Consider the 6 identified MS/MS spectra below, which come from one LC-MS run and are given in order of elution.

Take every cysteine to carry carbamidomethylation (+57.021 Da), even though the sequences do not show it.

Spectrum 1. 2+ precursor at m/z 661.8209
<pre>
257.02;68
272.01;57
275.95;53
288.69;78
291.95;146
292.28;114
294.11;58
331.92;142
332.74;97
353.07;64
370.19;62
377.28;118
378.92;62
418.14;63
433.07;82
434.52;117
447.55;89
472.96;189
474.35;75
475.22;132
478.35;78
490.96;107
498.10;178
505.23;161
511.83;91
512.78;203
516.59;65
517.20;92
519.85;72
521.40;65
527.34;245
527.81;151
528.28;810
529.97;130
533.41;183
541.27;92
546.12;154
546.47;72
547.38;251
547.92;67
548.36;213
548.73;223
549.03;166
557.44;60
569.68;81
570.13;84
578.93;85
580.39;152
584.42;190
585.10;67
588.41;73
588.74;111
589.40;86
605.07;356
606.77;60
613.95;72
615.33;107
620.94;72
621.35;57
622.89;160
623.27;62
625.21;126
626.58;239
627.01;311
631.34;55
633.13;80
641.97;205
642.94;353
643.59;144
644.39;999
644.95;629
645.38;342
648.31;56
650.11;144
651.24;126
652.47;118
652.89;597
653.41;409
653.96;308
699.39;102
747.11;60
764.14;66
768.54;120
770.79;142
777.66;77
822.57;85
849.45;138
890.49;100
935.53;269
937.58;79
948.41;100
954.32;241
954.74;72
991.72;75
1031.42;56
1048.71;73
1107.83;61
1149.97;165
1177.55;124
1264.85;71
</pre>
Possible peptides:
1. NTTASTSNISGGGR: very likely, 95%
Monoisotopic mass: 1321.6222 Da
Mass error: +3.8 ppm
Neutral mass: 1321.627 Da
Residues whose order the peaks leave open: T2-A4, T6-N8, S10-R14
Explained peaks:
b4-H2O+ 370.19
y5+ 433.07
b5+ 475.22
y6-H2O+ 528.28
y6+ 546.12
y13++ 605.07
parent-H2O++ 652.89
b9+ 890.49
y10+ 935.53

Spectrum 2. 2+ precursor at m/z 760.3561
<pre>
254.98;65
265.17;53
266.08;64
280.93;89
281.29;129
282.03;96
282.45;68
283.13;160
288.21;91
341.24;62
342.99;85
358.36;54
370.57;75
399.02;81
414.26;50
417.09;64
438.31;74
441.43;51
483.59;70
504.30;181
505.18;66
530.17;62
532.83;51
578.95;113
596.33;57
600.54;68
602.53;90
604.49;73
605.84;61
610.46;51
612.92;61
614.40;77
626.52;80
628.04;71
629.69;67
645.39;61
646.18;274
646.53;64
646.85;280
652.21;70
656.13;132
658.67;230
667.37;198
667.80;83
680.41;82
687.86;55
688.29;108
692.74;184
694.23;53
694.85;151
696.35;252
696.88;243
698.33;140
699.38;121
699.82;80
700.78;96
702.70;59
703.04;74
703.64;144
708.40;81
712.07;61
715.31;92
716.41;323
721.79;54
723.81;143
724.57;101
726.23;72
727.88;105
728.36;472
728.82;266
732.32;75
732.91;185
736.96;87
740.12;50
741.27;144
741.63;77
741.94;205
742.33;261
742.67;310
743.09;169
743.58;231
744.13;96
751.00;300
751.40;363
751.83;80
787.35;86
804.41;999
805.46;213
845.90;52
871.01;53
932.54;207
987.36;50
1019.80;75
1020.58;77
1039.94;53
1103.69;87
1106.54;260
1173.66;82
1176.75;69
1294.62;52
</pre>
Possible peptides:
1. SVLNSSQPSSADGDR: near certain, 99%
Monoisotopic mass: 1518.6910 Da
Mass error: +4.4 ppm
Neutral mass: 1518.698 Da
Residues whose order the peaks leave open: S1-V2, L3-N4, P8-S10, A11-D12, G13-R15
Explained peaks:
b4+ 414.26
y13++ 667.37
b7-H2O+ 698.33
b7+ 716.41
parent-H2O++ 751.40
y8-NH3+ 787.35
y8+ 804.41
y8+ M+1 805.46
y9+ 932.54
b10+ 987.36
y11+ 1106.54
b12+ 1173.66

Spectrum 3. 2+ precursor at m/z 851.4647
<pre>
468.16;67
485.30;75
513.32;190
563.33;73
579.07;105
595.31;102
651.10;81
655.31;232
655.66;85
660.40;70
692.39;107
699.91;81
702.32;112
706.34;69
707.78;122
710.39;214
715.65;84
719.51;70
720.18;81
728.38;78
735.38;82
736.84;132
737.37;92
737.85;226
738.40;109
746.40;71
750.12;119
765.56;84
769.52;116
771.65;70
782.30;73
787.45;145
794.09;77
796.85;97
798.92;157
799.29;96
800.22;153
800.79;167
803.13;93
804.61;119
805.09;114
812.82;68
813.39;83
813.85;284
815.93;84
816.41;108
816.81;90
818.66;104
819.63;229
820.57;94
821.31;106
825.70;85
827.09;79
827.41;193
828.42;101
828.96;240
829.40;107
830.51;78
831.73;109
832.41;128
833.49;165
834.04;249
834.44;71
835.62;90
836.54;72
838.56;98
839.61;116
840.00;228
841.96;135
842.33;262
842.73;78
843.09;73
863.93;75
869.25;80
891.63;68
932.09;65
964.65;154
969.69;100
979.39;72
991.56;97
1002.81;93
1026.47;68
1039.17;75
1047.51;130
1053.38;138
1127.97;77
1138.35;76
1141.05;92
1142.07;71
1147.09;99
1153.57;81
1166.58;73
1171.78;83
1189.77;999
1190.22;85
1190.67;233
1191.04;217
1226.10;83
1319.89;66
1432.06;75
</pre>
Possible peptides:
1. GNVLEPEGTIEIKFR: very likely, 95%
Monoisotopic mass: 1700.9097 Da
Mass error: +3.0 ppm
Neutral mass: 1700.915 Da
Residues whose order the peaks leave open: G1-E5, P6-I10, I12-R15
Explained peaks:
a5+ 485.30
b5+ 513.32
y4+ 563.33
y5+ 692.39
y6-H2O+ 787.45
parent-H2O++ 842.33
y10+ 1189.77

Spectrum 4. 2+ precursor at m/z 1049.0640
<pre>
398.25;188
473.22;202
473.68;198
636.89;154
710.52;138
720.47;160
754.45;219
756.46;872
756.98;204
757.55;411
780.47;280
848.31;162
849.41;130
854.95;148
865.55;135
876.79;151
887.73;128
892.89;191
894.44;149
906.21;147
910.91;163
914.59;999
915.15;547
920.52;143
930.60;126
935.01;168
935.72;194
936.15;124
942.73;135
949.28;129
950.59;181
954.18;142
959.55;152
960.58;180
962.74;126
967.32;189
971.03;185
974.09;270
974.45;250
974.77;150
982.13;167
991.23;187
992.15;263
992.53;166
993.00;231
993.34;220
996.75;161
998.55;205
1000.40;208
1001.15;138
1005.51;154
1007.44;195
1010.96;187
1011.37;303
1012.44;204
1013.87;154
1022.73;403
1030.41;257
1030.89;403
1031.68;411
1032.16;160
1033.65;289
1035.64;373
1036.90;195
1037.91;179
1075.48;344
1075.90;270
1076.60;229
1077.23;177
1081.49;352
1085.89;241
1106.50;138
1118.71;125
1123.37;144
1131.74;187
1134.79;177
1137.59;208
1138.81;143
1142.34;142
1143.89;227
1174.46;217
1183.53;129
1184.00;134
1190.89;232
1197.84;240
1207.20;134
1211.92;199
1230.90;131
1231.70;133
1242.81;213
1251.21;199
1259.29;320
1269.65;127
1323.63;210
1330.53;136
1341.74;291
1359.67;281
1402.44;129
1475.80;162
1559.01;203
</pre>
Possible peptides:
1. GVLPATQAQGVTSMPSVAAGVR: near certain, 99%
Monoisotopic mass: 2096.1048 Da
Mass error: +4.1 ppm
Neutral mass: 2096.113 Da
Residues whose order the peaks leave open: G1-V2, P4-A8, S13-M14, P15-V17, A18-R22
Explained peaks:
y5+ 473.22
b8-H2O+ 720.47
y8+ 756.46
b9-H2O+ 848.31
y19++ 914.59
y20++ 971.03
y10+ 974.45
b11-NH3+ 1005.51
b11+ 1022.73
y11+ 1075.48
b12-NH3+ 1106.50
y12+ 1174.46
y13+ 1231.70
b14-H2O+ 1323.63
b14+ 1341.74
y14+ 1359.67

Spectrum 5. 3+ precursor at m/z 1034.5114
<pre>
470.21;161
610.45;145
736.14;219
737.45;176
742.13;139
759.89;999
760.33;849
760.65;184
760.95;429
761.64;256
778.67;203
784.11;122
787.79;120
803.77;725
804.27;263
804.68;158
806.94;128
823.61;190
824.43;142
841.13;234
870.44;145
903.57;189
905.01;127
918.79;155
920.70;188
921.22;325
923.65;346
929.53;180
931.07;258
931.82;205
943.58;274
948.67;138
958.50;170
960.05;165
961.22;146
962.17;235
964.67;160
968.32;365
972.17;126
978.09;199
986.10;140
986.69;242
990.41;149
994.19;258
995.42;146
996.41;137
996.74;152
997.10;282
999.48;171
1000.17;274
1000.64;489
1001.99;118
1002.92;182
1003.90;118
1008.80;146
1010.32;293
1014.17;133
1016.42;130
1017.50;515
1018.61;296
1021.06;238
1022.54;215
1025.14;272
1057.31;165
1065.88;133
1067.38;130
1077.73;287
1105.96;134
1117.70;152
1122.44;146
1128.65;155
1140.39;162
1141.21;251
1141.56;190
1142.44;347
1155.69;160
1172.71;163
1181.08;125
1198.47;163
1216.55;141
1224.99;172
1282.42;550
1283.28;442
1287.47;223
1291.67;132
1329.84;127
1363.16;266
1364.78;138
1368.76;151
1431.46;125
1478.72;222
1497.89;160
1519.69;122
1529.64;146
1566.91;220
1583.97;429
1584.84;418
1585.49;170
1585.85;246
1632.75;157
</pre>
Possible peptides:
1. ELALLNSNNLREESPGPSGGGSVSPFNSSGK: very likely, 90%
Monoisotopic mass: 3100.5061 Da
Mass error: +2.0 ppm
Neutral mass: 3100.512 Da
Residues whose order the peaks leave open: E1-S7, N8-E13, P17-V23, S24-K31
Explained peaks:
y17++ 759.89
y18++ 803.77
b15++ 841.13
y20-H2O++ 923.65
b23++ 1140.39
y24++ 1181.08
y15+ 1364.78
b14+ 1583.97
b14+ M+1 1584.84

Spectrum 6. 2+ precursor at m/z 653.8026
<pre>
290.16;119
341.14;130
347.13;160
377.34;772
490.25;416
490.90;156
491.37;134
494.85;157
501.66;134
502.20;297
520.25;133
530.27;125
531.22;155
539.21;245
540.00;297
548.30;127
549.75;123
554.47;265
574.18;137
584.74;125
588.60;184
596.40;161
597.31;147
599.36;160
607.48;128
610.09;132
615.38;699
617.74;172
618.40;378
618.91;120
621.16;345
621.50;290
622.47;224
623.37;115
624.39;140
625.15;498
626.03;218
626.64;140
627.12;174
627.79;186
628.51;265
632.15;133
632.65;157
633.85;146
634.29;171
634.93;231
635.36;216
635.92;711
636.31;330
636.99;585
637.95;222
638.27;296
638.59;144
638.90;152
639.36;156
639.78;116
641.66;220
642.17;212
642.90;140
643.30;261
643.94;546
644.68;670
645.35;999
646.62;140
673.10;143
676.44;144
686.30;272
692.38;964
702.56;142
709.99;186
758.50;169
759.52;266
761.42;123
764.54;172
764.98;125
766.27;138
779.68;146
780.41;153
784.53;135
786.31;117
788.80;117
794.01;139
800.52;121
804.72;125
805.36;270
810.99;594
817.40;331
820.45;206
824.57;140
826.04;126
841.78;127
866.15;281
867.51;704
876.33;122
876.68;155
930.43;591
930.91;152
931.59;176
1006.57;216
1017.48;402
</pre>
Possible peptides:
1. DADEALAMISDR: near certain, 99%
Monoisotopic mass: 1305.5871 Da
Mass error: +2.7 ppm
Neutral mass: 1305.591 Da
Residues whose order the peaks leave open: D1-A5, D11-R12
Explained peaks:
y2+ 290.16
y3+ 377.34
y4+ 490.25
b5+ 502.20
b6+ 615.38
parent-H2O++ 644.68
b7+ 686.30
y6+ 692.38
y7+ 805.36
b8+ 817.40
b9+ 930.43
b10+ 1017.48

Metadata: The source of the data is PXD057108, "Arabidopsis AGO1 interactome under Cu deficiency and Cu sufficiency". The sample was obtained from Arabidopsis thaliana. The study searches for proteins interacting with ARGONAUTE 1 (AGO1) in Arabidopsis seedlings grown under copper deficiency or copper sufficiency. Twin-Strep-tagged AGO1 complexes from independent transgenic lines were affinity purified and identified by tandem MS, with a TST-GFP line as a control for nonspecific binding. Sample details: strain: Col-0; material: seedlings; time: 12 days growth; extract: Strep-Tactin affinity purification of TST-AGO1 complexes. Proteolytic enzyme: trypsin. The measurements used Orbitrap Fusion as the mass spectrometer and CID for fragmentation. Fragment tolerance: 0.5 m/z.